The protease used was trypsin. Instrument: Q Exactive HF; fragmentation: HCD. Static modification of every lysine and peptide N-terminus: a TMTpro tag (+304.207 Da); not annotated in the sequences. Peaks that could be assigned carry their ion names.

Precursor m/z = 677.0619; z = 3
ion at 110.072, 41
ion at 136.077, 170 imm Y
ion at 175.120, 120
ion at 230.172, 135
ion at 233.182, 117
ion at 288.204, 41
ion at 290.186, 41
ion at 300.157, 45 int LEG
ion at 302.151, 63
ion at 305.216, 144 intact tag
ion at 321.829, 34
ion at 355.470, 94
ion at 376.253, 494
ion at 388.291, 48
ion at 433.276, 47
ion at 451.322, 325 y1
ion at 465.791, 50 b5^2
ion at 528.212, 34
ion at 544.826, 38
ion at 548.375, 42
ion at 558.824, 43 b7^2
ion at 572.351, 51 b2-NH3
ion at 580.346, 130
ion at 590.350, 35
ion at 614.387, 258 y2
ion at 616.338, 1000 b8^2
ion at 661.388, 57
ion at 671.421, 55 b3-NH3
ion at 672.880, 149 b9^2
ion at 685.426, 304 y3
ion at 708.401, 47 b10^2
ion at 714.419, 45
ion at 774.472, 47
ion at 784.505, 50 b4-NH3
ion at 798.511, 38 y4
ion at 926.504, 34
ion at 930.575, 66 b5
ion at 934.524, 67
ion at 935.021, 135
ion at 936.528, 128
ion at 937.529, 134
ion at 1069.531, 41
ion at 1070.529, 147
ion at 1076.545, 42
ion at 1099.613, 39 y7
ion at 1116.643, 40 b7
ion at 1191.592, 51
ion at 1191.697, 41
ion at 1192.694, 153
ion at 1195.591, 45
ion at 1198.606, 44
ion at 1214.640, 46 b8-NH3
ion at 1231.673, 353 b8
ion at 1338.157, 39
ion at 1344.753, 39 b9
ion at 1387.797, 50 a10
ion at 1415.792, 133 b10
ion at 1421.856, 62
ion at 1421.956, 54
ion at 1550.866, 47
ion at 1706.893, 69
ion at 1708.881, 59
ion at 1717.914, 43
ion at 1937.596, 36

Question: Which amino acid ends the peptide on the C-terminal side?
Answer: That is lysine (K).

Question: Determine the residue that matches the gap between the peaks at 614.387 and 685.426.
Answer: Delta = 71.039; match: alanine (A) (residue mass 71.037).

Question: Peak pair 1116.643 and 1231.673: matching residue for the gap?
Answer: The residue mass of aspartate (D) is 115.027, which matches the gap of 115.030.

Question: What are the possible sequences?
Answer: RQVLEGEDIAYK
Conf.: confident, 99%
Runners-up: nothing close

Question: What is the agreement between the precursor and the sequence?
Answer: The theoretical m/z is 677.0573, which gives an error of +6.8 ppm.

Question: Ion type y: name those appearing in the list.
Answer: y1, y2, y3, y4 and y7.

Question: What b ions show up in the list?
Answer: b5, b7, b8, b9 and b10.